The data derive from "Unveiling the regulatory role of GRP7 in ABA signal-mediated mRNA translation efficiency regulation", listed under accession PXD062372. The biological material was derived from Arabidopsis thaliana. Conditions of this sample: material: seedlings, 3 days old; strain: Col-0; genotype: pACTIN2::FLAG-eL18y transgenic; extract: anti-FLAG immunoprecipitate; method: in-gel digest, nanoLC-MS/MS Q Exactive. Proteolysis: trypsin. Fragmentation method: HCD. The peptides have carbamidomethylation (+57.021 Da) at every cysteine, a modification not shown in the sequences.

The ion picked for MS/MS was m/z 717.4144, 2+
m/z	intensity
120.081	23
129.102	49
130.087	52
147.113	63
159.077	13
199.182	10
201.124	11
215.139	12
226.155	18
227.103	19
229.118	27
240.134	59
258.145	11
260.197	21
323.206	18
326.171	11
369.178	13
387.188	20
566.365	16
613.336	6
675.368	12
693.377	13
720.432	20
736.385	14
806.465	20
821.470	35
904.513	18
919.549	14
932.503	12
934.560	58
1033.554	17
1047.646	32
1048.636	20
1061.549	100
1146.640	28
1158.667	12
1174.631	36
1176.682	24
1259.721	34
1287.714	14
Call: GTVEIITPVELIK and a sodium ion in place of a proton (+21.982 Da), position not fixed by the fragments, 90%
Measured neutral mass: 1432.814 Da
Explained peaks:
120.081	23	?
129.102	49	y1-H2O
130.087	52	y1-NH3
147.113	63	y1
159.077	13	b2
199.182	10	?
201.124	11	internal TV
215.139	12	internal IT
226.155	18	?
227.103	19	?
229.118	27	internal VE
240.134	59	b3-H2O
258.145	11	b3
260.197	21	y2
323.206	18	?
326.171	11	?
369.178	13	b4-H2O
387.188	20	b4
566.365	16	?
613.336	6	?
675.368	12	?
693.377	13	?
720.432	20	y6
736.385	14	?
806.465	20	?
821.470	35	y7
904.513	18	?
919.549	14	?
932.503	12	?
934.560	58	y8
1033.554	17	a10
1047.646	32	y9
1048.636	20	?
1061.549	100	b10
1146.640	28	a11
1158.667	12	y10-H2O
1174.631	36	b11
1176.682	24	y10
1259.721	34	a12
1287.714	14	b12